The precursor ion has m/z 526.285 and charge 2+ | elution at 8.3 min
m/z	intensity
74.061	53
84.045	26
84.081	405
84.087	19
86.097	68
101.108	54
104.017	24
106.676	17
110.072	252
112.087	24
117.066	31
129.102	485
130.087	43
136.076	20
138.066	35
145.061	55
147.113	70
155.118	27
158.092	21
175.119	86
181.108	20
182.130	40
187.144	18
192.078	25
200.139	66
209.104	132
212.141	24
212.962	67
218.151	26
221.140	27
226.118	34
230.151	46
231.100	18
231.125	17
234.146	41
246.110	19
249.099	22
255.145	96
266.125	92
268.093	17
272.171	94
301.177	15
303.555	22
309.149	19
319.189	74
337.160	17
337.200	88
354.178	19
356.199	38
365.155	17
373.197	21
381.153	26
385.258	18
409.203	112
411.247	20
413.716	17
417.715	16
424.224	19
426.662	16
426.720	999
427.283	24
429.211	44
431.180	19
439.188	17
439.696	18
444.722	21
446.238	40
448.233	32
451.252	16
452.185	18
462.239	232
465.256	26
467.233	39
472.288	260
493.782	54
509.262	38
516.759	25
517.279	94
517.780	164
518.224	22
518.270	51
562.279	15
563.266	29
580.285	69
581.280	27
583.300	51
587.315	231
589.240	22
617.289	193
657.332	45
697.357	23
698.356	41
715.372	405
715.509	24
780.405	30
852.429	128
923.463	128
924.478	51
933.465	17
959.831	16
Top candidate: KAHQDSLPR 99%
Modifications: none; Monoisotopic mass: 1050.5570 Da; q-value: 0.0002; Taxon: Bos taurus; Precursor neutral mass: 1050.555 Da; Order not fixed by the main ion series: none
Marked peaks:
426.720: y7^2
715.372: y6
84.081: Imm-K-17
472.288: y4
110.072: Imm-H
462.239: y8^2
587.315: y5
209.104: int. AH
923.463: y8
852.429: y7
255.145: y2-17
517.279: prec-18^2
272.171: y2
266.125: int. HQ
337.200: b3
175.119: y1
319.189: b3-18
580.285: b5
86.097: Imm-L/I
200.139: b2
101.108: a1
182.130: b2-18
448.233: b4-17
780.405: b7
84.045: Imm-Q-17
465.256: b4
381.153: int. HQD
112.087: Imm-R-17
697.357: y6-18
158.092: y1-17
181.108: int. AH-28
385.258: y3
452.185: int. AHQD
337.160: int. AHQ
417.715: y7-18^2
562.279: b5-18

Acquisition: Origin (species): Bos taurus. The peptides come from proteins digested with trypsin. Analysis was carried out on Q Exactive HF.